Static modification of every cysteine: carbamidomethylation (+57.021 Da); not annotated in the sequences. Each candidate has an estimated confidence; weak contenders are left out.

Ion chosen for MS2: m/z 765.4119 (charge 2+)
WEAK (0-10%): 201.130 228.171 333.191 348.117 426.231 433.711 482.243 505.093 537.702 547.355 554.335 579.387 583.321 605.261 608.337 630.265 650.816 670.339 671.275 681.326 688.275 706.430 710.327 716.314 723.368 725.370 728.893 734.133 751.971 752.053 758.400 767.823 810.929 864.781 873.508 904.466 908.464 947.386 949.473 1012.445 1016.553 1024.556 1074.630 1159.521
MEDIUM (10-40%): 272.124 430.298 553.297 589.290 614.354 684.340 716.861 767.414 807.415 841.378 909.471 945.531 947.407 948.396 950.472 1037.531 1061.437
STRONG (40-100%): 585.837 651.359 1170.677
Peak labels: 585.837 y_11²⁺, 651.359 y_12²⁺, 1170.677 y_11, 430.298 y_4, 426.231 int PSIQ, 873.508 y_8, 228.171 y_2-H2O
Peptide call: EVMPSIQSLDALVK
Certainty: 90%
Modifications: none
Molecular formula: C67H116N16O22S
Matched intensity: 33%
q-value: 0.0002
Measured neutral mass: 1528.809 Da

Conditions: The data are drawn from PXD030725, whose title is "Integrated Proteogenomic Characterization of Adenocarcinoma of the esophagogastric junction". Species: Homo sapiens. Proteomic and phosphoproteomic profiling of esophagogastric junction adenocarcinoma tumors and paired normal adjacent tissues from patients. The design supports tumor versus normal adjacent tissue comparisons and comparison of proteomic subtypes among tumors. Digestion was done with trypsin. MS used: autoflex.